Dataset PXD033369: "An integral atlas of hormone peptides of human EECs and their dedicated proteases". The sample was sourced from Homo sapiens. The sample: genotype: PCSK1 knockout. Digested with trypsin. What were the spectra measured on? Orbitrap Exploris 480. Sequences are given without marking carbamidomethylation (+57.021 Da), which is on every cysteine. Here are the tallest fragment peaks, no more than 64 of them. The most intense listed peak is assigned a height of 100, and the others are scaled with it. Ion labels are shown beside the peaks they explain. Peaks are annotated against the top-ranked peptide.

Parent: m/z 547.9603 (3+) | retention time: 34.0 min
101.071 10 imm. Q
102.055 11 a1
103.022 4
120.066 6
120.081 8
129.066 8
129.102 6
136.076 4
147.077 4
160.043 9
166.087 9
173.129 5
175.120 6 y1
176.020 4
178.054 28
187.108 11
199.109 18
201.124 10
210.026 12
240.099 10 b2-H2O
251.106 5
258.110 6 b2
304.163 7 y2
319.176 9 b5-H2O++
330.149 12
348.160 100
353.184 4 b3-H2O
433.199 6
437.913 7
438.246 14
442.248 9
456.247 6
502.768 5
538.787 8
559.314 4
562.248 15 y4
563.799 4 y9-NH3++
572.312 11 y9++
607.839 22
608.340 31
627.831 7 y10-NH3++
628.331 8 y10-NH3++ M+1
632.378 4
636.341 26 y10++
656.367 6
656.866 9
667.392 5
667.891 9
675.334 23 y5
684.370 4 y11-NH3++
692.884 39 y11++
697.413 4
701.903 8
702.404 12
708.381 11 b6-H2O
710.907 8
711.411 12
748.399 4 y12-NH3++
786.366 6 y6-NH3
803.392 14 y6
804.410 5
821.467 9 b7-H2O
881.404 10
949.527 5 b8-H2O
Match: EQIQRALQLEEER (confidence 0.99)
Theoretical neutral mass: 1640.8482 Da
Precursor mass error: +6.6 ppm
Bonds covered: 8 of 12
From protein: Ezrin (EZR, P15311)
Position in protein: 367-379
Neutral mass: 1640.859 Da